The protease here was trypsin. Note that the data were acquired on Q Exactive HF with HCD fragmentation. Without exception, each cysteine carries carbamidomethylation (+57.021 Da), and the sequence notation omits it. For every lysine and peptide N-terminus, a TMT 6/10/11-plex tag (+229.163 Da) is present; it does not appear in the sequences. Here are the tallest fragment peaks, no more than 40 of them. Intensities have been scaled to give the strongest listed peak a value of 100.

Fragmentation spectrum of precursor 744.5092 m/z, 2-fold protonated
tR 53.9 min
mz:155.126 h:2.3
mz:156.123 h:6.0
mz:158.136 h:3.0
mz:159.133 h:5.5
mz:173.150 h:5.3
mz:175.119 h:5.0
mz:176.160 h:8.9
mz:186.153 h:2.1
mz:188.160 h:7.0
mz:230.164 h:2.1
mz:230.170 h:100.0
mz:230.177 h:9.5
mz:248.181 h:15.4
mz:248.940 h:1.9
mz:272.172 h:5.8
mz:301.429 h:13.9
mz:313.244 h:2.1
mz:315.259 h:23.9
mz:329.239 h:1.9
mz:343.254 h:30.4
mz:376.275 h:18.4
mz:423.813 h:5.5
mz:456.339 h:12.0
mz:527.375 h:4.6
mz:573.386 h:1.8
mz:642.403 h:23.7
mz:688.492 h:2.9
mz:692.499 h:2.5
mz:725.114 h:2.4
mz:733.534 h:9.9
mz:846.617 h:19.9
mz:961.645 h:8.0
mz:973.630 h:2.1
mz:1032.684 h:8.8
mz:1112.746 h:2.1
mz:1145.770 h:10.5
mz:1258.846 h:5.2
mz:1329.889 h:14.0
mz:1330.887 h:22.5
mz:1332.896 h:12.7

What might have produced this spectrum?
IIADIKK - 0.99

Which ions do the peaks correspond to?
230.170 → intact tag
315.259 → a1
343.254 → b1
376.275 → y1
456.339 → b2
527.375 → b3
573.386 → y6++
642.403 → b4
733.534 → y2
846.617 → y3
961.645 → y4
1032.684 → y5
1112.746 → b6
1145.770 → y6

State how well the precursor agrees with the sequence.
Theoretical m/z 744.5100; mass error -1.1 ppm.